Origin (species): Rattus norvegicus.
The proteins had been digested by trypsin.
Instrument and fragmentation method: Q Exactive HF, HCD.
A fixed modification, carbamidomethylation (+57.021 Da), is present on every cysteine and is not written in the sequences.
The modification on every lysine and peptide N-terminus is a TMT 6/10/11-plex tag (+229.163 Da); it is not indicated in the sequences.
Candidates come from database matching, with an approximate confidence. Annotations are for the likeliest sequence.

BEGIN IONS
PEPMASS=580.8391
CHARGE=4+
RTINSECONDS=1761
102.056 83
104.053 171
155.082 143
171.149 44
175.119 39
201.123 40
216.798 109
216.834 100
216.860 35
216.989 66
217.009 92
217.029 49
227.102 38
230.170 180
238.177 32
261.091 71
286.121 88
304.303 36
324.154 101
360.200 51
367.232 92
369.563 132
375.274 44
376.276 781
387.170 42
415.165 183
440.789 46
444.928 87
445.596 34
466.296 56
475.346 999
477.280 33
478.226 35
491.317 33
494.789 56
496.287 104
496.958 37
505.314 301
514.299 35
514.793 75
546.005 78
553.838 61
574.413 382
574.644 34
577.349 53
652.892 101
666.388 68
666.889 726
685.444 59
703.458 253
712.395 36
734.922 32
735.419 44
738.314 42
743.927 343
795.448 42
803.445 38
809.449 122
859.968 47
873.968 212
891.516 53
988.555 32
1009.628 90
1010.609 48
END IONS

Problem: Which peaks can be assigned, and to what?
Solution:
376.276: y(1)
475.346: y(2)
238.177: y(2)(2+)
574.413: y(3)
703.458: y(4)
891.516: y(6)
494.789: y(7)(2+)
367.232: b(1)
466.296: b(2)
440.789: b(4)(2+)
1009.628: b(5)
505.314: b(5)(2+)
553.838: b(6)(2+)
369.563: b(6)(3+)
666.889: b(8)(2+)
444.928: b(8)(3+)
477.280: b(9)(3+)
743.927: b(10)(2+)
496.287: b(10)(3+)
809.449: b(11)(2+)
873.968: b(12)(2+)
685.444: y(4)-H2O
734.922: b(10)-H2O(2+)
735.419: b(10)-NH3(2+)
155.082: internal-PG
227.102: internal-EP
261.091: internal-ME
286.121: internal-PGM
324.154: internal-EPP
415.165: internal-EPGM
102.056: E immonium
104.053: M immonium
230.170: intact tag

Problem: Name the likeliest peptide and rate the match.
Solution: HVGKEPPEPGMEVVK - high

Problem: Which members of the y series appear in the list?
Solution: y1, y2, y3, y4, y6 and y7.